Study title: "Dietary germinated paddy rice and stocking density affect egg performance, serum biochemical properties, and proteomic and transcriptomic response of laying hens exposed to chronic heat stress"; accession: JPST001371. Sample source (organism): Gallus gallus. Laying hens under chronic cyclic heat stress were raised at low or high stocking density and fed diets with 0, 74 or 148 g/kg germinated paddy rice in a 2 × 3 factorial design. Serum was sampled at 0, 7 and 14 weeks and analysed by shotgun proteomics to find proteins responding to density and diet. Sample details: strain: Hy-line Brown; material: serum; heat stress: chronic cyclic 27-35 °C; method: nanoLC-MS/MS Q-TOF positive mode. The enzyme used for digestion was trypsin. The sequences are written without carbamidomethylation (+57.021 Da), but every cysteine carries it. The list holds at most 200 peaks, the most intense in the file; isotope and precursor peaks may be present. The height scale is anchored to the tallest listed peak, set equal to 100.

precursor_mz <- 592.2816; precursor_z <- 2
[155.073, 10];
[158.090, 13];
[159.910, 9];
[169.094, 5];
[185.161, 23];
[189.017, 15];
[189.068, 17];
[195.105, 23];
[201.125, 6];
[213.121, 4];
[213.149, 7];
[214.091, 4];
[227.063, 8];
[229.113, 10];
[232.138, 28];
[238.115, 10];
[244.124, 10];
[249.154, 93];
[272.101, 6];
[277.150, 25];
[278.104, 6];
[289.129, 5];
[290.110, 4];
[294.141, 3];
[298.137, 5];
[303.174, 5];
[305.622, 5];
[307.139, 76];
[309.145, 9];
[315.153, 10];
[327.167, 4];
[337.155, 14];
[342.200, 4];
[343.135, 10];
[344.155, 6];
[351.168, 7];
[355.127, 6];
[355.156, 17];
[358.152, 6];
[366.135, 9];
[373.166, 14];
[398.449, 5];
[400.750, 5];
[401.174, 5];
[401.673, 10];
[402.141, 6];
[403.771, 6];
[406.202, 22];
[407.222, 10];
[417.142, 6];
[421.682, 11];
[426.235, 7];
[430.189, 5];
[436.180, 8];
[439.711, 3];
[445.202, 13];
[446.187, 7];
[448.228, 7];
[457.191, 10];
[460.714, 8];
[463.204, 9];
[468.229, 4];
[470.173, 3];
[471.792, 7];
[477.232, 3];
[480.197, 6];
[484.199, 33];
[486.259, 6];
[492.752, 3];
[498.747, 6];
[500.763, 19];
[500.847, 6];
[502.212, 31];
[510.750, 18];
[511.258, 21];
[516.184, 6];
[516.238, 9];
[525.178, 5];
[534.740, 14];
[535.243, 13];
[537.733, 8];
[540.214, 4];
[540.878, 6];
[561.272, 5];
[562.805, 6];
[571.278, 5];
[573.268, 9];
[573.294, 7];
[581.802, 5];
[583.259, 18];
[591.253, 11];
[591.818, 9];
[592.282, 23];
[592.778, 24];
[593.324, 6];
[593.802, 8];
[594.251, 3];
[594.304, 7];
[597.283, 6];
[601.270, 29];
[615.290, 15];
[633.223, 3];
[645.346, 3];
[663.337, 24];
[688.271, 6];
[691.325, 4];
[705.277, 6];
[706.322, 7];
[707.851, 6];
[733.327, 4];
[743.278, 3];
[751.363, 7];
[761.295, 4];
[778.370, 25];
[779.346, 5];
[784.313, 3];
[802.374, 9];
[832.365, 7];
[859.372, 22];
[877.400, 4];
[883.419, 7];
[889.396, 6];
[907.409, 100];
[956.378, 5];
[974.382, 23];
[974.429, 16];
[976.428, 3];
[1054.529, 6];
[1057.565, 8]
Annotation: 307.139 y2, 663.337 y5, 907.409 y7, 510.750 y8++, 277.150 b2, 406.202 b3, 778.370 b6, 877.400 b7, 289.129 y2-H2O, 290.110 y2-NH3, 645.346 y5-H2O, 889.396 y7-H2O, 445.202 y7-H2O++, 249.154 a2, 583.259 parent-H2O++, 592.282 parent++, 355.156 int(EDK-H2O), 358.152 int(IED), 373.166 int(EDK), 502.212 int(EDKE), 511.258 y8++ M+1, 592.778 parent++ M+1
Peptide: YIEDKEVCK
Confidence: confident
Mods: only the fixed ones
Intensity explained: 39%
Taxon: Gallus gallus
Precursor neutral mass: 1182.549 Da